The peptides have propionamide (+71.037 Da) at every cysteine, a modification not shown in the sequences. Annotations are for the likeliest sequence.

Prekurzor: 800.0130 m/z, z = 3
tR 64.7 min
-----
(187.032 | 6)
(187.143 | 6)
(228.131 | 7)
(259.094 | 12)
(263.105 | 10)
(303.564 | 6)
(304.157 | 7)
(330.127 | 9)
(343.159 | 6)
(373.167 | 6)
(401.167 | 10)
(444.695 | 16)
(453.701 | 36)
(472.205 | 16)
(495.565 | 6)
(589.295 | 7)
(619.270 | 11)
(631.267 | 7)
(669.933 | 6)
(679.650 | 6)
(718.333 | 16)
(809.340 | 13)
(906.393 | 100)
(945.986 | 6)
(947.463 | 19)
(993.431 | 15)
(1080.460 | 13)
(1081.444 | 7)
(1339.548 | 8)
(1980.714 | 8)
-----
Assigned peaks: 304.157 [y2] | 809.340 [y6] | 906.393 [y7] | 453.701 [y7^2] | 993.431 [y8] | 1080.460 [y9] | 401.167 [b4] | 472.205 [b5] | 619.270 [b6] | 718.333 [b7] | 444.695 [y7-18^2] | 259.094 [EE internal] | 330.127 [AEE internal] | 343.159 [NDI internal]
Top candidate: AAEEAFVNDIEESSPGTEW[Dioxidation]ER - 0.35
Observed mass: 2397.017 Da

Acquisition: The sample was obtained from Bos taurus. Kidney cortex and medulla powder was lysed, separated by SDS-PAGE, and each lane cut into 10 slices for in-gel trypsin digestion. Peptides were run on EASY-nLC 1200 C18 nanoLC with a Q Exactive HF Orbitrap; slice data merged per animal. Experimental condition: strain: German Holstein; material: kidney cortex and medulla; medium: total mixed ration, 15% crude protein. The sample was digested using trypsin. Mass spectrometer: Q Exactive HF.